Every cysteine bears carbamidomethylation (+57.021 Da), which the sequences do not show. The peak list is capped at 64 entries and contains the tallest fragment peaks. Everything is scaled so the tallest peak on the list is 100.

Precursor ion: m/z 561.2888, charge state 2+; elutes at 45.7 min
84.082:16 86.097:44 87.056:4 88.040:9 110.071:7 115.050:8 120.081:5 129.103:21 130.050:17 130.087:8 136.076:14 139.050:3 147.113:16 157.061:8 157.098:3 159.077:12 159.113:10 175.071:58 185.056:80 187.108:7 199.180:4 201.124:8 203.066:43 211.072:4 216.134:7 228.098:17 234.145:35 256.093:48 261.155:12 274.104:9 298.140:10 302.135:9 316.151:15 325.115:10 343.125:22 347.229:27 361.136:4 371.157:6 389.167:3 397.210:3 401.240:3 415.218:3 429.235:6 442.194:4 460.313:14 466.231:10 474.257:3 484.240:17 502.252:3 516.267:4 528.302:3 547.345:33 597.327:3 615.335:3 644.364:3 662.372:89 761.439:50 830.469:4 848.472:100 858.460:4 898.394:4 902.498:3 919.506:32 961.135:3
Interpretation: DSASVDSLLSK
Probability correct: 0.99
Mods: none
Elemental formula: C46H80N12O20
Precursor error: +1.7 ppm
Explained intensity: 82%
Cleavages seen: 9 of 10
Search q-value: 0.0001
Observed mass: 1120.563 Da
Peak annotations: 84.082 -> imm(K-NH3); 86.097 -> imm(L/I); 88.040 -> a1; 129.103 -> y1-H2O; 130.087 -> y1-NH3; 147.113 -> y1; 159.077 -> int(SA); 159.113 -> int(SV-CO); 175.071 -> a2; 185.056 -> b2-H2O; 187.108 -> int(SV); 201.124 -> int(SL); 203.066 -> b2; 216.134 -> y2-H2O; 234.145 -> y2; 256.093 -> b3-H2O; 274.104 -> b3; 298.140 -> int(DSL-H2O); 302.135 -> int(SVD); 316.151 -> int(DSL); 343.125 -> b4-H2O; 347.229 -> y3; 361.136 -> b4; 389.167 -> int(SVDS); 401.240 -> int(SLLS); 415.218 -> int(VDSL); 429.235 -> int(DSLL); 442.194 -> b5-H2O; 460.313 -> y4; 547.345 -> y5; 644.364 -> y6-H2O; 662.372 -> y6; 761.439 -> y7; 830.469 -> y8-H2O; 848.472 -> y8; 919.506 -> y9

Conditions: Organism: Schistosoma mansoni. Experimental condition: material: esophageal fragment; time: adult, 45 days after mouse infection. The digesting enzyme was trypsin.